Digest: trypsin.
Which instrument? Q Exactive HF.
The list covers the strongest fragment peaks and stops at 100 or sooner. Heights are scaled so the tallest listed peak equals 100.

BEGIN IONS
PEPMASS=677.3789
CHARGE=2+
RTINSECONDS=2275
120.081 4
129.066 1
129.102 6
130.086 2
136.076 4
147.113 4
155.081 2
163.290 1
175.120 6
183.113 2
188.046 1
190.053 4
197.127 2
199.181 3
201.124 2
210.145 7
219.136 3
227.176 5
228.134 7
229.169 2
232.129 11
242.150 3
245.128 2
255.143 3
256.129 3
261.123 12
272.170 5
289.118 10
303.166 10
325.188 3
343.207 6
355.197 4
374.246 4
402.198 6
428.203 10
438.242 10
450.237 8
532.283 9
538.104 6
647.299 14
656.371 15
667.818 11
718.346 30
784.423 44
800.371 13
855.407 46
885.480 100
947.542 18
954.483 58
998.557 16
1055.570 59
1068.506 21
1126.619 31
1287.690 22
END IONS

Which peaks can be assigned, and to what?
{"b2": 129.07, "y1": 175.12, "b3": 228.13, "AVA internal": 242.15, "y2-NH3": 255.14, "y2": 272.17, "y7-H2O++": 355.20, "y6": 656.37, "y8": 784.42, "y9": 885.48, "y10": 998.56, "y11": 1055.57, "y12": 1126.62}

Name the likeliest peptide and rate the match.
GAVAGLTGAAAELPR
Confidence: confident, 99%
Close rivals: -

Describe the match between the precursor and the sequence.
Since the calculated m/z is 677.3779, the error works out to +1.5 ppm.

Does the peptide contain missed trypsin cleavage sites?
Count: 0.